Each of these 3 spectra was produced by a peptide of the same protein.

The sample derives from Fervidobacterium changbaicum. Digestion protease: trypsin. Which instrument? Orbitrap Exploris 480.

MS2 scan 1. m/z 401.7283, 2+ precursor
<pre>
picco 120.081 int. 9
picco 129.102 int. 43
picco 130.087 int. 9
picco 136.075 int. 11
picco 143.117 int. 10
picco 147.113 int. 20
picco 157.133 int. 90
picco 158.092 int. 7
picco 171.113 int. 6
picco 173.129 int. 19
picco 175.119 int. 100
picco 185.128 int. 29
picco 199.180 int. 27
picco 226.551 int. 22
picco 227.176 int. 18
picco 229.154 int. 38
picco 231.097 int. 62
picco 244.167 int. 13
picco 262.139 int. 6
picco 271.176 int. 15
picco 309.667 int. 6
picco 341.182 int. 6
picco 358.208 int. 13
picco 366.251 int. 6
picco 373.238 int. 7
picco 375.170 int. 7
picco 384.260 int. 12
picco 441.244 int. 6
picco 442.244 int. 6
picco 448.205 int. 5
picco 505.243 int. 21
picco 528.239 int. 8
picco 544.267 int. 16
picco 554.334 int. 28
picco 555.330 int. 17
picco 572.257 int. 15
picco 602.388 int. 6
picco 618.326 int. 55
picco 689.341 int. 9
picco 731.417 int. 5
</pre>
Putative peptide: ALLM(+15.99)NPK
Chance of being right: 99%
Fragment annotation: y(1) at 147.113, y(2) at 244.167, y(3) at 358.208, y(4) at 505.243, y(5) at 618.326, y(5)++ at 309.667, y(6) at 731.417, b(2) at 185.128, y(1)-H2O at 129.102, y(1)-NH3 at 130.087, y(3)-NH3 at 341.182, y(4)-CH4SO at 441.244, a(2) at 157.133, int LM(+15.99)N at 375.170

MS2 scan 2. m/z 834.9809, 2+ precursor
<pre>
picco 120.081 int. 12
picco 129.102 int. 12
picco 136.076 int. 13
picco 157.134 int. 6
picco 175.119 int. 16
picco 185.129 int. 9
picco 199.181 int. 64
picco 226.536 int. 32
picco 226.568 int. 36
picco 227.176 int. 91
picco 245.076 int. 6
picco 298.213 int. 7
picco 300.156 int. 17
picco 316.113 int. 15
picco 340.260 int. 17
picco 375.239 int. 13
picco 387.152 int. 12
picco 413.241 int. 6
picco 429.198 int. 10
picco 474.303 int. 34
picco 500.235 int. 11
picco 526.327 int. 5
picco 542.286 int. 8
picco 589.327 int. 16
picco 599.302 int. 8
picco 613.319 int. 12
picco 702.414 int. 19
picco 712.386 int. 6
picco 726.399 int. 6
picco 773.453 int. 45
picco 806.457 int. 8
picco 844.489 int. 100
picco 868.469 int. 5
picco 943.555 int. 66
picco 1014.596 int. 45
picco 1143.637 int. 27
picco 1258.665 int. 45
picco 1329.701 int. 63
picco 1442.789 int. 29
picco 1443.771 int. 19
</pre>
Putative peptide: LIIADEAVAALDVSIR
Chance of being right: 99%
Fragment annotation: y(1) at 175.119, y(3) at 375.239, y(4) at 474.303, y(5) at 589.327, y(6) at 702.414, y(7) at 773.453, y(8) at 844.489, y(9) at 943.555, y(10) at 1014.596, y(11) at 1143.637, y(12) at 1258.665, y(13) at 1329.701, y(14) at 1442.789, b(2) at 227.176, b(3) at 340.260, b(5) at 526.327, b(7) at 726.399, a(2) at 199.181, int IA-CO at 157.134, int IA at 185.129, int DE at 245.076, int IIA at 298.213, int IAD at 300.156, int ADE at 316.113, int ADEA at 387.152, int IIAD at 413.241, int IADE at 429.198

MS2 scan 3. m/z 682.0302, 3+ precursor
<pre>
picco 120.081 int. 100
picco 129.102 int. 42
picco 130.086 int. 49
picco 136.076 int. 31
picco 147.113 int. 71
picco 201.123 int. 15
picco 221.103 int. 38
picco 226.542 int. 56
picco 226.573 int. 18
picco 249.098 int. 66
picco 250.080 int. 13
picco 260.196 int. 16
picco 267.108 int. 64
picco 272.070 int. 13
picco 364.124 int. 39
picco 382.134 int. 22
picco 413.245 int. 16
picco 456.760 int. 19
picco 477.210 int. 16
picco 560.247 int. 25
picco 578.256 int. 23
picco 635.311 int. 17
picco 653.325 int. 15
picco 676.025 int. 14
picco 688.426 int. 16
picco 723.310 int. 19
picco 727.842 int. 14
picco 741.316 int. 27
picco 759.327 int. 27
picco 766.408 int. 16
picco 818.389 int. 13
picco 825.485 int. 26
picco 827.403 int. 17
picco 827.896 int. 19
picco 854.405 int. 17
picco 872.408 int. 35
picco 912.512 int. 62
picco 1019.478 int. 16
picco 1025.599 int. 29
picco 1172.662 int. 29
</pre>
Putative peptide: EHDLTYLFISHDLSLIK
Chance of being right: 99%
Fragment annotation: y(1) at 147.113, y(2) at 260.196, y(6) at 688.426, y(7) at 825.485, y(7)++ at 413.245, y(8) at 912.512, y(8)++ at 456.760, y(9) at 1025.599, y(10) at 1172.662, b(2) at 267.108, b(3) at 382.134, b(6) at 759.327, b(7) at 872.408, b(8) at 1019.478, y(1)-H2O at 129.102, y(1)-NH3 at 130.086, b(2)-H2O at 249.098, b(3)-H2O at 364.124, b(4)-H2O at 477.210, b(5)-H2O at 578.256, b(6)-H2O at 741.316, b(7)-H2O at 854.405, b(14)-H2O++ at 827.403, precursor-H2O+++ at 676.025, int IS at 201.123, immonium F at 120.081, immonium Y at 136.076

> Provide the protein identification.
Peptide ABC transporter ATP-binding protein (CBS1_10015, A0ABX5QU85).

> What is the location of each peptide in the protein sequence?
ALLMNPK (239-245), LIIADEAVAALDVSIR (246-261), EHDLTYLFISHDLSLIK (274-290).

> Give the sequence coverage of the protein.
Sequence coverage is 10% (40 of 394 residues).